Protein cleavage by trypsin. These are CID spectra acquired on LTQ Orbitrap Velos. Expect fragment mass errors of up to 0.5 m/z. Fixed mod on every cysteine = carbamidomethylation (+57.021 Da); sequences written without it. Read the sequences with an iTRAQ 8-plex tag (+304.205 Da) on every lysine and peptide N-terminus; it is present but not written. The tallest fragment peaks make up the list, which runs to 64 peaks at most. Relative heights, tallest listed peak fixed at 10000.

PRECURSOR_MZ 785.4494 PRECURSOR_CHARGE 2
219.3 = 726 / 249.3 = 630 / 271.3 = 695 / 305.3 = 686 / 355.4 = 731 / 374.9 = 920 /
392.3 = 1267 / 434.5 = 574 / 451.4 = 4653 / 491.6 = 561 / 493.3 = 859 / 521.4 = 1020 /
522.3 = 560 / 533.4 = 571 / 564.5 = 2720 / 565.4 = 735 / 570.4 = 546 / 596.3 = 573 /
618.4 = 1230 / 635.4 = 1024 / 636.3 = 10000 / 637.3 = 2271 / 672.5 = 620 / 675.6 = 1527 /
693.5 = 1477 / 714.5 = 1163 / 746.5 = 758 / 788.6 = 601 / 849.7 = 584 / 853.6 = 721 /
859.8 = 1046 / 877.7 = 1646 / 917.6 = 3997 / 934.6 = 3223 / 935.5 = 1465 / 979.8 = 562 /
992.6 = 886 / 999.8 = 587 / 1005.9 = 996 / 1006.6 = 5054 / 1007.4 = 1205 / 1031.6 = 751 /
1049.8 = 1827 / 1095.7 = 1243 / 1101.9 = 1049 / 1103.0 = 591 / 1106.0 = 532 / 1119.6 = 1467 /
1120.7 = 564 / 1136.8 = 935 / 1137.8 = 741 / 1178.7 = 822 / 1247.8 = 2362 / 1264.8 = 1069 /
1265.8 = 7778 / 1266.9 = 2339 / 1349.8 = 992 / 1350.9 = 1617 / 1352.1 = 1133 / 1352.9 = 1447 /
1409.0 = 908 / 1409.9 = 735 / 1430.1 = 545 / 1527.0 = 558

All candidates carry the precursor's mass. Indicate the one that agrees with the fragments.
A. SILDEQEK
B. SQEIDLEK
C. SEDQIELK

Candidate C. Matching the b and y ions to the spectrum gives 6 for A, 6 for B and 12 for C.

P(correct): 99%
Assignments: 636.3 b3+ | 1006.6 b6+ | 451.4 y1+ | 917.6 y5-NH3+ | 934.6 y5+ | 564.5 y2+ | 637.3 b3+ isotope | 1049.8 y6+ | 877.7 b5+ | 675.6 y3-H2O+ | 693.5 y3+ | 1119.6 b7+ | 935.5 y5+ isotope | 392.3 b1+ | 618.4 b3-H2O+ | 521.4 b2+ | 493.3 a2+ | 1178.7 y7+ | 746.5 b4-H2O+ | 1031.6 y6-H2O+ | 565.4 y2+ isotope | 788.6 y4-H2O+ | 434.5 y1-NH3+ | 1120.7 b7+ isotope